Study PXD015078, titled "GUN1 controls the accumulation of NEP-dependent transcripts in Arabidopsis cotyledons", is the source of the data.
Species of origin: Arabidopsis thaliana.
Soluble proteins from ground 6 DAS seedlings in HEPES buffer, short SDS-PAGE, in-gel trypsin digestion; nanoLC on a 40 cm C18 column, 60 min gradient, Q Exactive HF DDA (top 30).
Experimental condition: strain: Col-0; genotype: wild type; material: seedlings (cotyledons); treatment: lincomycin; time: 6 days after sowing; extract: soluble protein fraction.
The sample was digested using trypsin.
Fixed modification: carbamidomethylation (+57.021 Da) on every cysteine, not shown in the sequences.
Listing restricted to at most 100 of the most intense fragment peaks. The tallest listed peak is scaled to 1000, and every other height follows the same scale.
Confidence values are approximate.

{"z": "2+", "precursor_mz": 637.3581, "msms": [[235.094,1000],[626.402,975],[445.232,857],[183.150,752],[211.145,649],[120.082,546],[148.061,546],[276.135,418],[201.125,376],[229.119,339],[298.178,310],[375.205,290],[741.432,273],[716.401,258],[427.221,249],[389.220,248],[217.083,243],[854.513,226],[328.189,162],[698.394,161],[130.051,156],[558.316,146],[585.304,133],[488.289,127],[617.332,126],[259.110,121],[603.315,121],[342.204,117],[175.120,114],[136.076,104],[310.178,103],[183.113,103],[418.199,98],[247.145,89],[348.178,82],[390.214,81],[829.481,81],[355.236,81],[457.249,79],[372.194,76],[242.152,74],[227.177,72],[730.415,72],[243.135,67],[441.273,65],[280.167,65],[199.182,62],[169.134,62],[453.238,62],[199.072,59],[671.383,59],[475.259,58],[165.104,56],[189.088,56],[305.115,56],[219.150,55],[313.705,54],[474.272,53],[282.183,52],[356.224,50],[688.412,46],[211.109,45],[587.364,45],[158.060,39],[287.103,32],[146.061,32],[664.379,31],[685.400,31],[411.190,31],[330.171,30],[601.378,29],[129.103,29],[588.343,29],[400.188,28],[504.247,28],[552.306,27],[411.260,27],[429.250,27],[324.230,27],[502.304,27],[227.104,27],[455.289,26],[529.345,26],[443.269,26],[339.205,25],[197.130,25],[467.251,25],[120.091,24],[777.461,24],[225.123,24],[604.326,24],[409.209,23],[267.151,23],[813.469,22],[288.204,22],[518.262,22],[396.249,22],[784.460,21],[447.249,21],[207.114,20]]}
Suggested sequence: EVVFQLLPLSE (confidence 99%)
Modified residues: none
Molecular formula: C60H96N12O18
Intensity explained: 69%
Backbone bonds with an ion: 9 of 10
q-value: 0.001
Measured neutral mass: 1272.702 Da
Cleavage: one end was not made by the enzyme
Order not fixed by the main ion series: E1-V2
Matched peaks:
235.094 → y2
445.232 → y4
183.150 → internal LP-CO
211.145 → internal LP
120.082 → immonium F
148.061 → y1
276.135 → internal FQ
201.125 → a2
229.119 → b2
298.178 → internal PLS
375.205 → internal VFQ
716.401 → b6
427.221 → y4-H2O
389.220 → internal FQL
217.083 → y2-H2O
328.189 → b3
698.394 → b6-H2O
130.051 → y1-H2O
558.316 → y5
585.304 → b5-H2O
488.289 → internal VFQL
603.315 → b5
310.178 → b3-H2O
247.145 → internal VF
348.178 → y3
829.481 → b7
355.236 → internal QLL
457.249 → b4-H2O
242.152 → internal QL
227.177 → internal LL
280.167 → internal PLS-H2O
199.182 → internal LL-CO
475.259 → b4
219.150 → internal VF-CO
474.272 → internal VVFQ
211.109 → b2-H2O
330.171 → y3-H2O
411.260 → internal LPLS
324.230 → internal LLP
502.304 → internal FQLL